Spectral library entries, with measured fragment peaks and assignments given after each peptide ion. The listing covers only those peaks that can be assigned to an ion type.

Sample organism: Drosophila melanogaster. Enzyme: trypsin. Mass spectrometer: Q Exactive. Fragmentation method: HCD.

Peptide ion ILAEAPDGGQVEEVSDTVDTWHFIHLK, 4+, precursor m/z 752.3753
101.071   43 "Imm-Q"
102.055   50 "Imm-E"
110.072   64 "Imm-H"
120.081   100 "Imm-F"
129.102   53 "y1-H2O"
130.086   16 "y1-NH3"
147.113   29 "y1"
159.092   52 "Imm-W"
173.092   18 "internal AE-CO"
173.128   87 "internal TV-CO"
183.113   22 "internal TV-H2O"
185.129   15 "internal LA"
186.087   19 "internal GQ"
187.108   16 "internal VS"
199.181   83 "a2"
201.087   40 "internal AE"
201.123   92 "internal TV"
213.087   25 "internal PD"
217.081   16 "internal DT"
227.175   63 "b2"
229.118   63 "internal VE"
241.081   19 "internal EE-H2O"
251.150   26 "internal IH"
259.092   34 "internal EE"
260.197   33 "y2"
272.124   27 "internal AEA"
298.211   20 "b3"
314.171   19 "internal LAE"
327.130   23 "internal PDGG"
358.162   21 "internal VEE"
385.211   37 "internal LAEA"
397.255   46 "y3"
427.255   20 "b4"
455.188   60 "internal PDGGQ"
498.292   30 "b5"
510.341   24 "y4"
554.254   17 "internal PDGGQV"
657.410   32 "y5"
698.872   22 "y11^2"
756.384   17 "y12^2"
794.470   41 "y6"
799.903   54 "y13^2"
849.437   26 "y14^2"
952.472   40 "b10"
978.483   22 "y16^2"
980.548   19 "y7"
1081.604   20 "y8"
1196.626   45 "y9"
How sure: 99%

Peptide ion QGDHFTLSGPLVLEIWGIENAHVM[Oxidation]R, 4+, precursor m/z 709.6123
102.055   12 "Imm-E"
110.072   22 "Imm-H"
120.081   46 "Imm-F"
155.082   12 "internal GP"
159.092   100 "Imm-W"
175.119   16 "y1"
183.149   25 "internal PL-CO"
185.165   16 "internal LV-CO"
211.144   19 "internal PL"
213.160   18 "internal LV"
215.139   40 "internal TL"
243.134   60 "internal LE"
244.110   18 "internal WG"
272.175   12 "internal IW-CO"
300.169   10 "internal IW"
322.154   16 "y2"
342.203   17 "internal VLE"
356.220   12 "internal LEI"
421.223   12 "y3"
463.212   12 "b9-H2O^2"
472.218   11 "b9^2"
486.237   18 "internal EIWG"
494.287   13 "y4-CH4SO"
511.739   23 "b10-H2O^2"
520.743   44 "b10^2"
521.756   38 "y9^2"
558.285   19 "y4"
577.285   24 "b11^2"
582.799   17 "y10-CH4SO^2"
606.286   17 "y10-NH3^2"
614.797   45 "y10^2"
626.819   12 "b12^2"
629.320   12 "y5"
669.263   10 "b6-NH3"
671.341   13 "y11^2"
679.364   20 "y6-CH4SO"
743.362   22 "y6"
792.405   11 "y13^2"
799.373   11 "b7"
808.405   33 "y7-CH4SO"
872.404   38 "y7"
925.414   21 "b9-H2O"
926.408   29 "b9-NH3"
943.426   48 "b9"
978.514   42 "y9-CH4SO"
1042.510   44 "y9"
1136.543   16 "b11-NH3"
1153.566   17 "b11"
1164.589   20 "y10-CH4SO"
1228.591   20 "y10"
How sure: 99%

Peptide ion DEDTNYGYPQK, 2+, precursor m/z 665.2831
101.071   2 "Imm-Q"
102.055   5 "Imm-E"
129.102   6 "y1-H2O"
130.086   6 "y1-NH3"
136.076   7 "Imm-Y"
147.113   12 "y1"
198.124   5 "internal PQ-CO"
216.098   4 "internal TN"
217.082   58 "a2"
226.118   37 "internal PQ"
227.067   3 "b2-H2O"
245.077   32 "b2"
250.119   3 "internal NY-CO"
257.160   5 "y2-H2O"
258.144   10 "y2-NH3"
275.171   7 "y2"
278.114   5 "internal NY"
313.113   3 "internal DTN-H2O"
331.125   3 "internal DTN"
335.135   3 "internal NYG"
342.093   3 "b3-H2O"
354.212   6 "y3-H2O"
355.195   4 "y3-NH3"
360.103   12 "b3"
372.224   100 "y3"
443.140   4 "b4-H2O"
461.149   5 "b4"
535.287   7 "y4"
592.308   20 "y5"
755.371   14 "y6"
869.414   9 "y7"
970.463   6 "y8"
1067.476   3 "y9-H2O"
1068.474   3 "y9-H2O M+1"
1085.486   9 "y9"
How sure: 99%

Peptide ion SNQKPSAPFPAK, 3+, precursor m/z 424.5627
101.071   17 "Imm-Q"
101.107   5 "Imm-K"
120.081   17 "Imm-F"
129.102   100 "y1-H2O"
130.086   30 "y1-NH3"
147.113   56 "y1"
185.056   11 "b2-NH3"
201.123   13 "y2-NH3"
202.082   16 "b2"
218.151   18 "y2"
238.118   8 "internal PSA-H2O"
256.129   7 "internal PSA"
280.165   27 "y5^2"
297.190   9 "y3-H2O"
315.202   97 "y3"
330.139   5 "b3"
462.271   16 "y4"
559.323   33 "y5"
696.328   6 "b7-NH3"
713.352   5 "b7"
717.392   7 "y7"
814.447   18 "y8"
How sure: 99%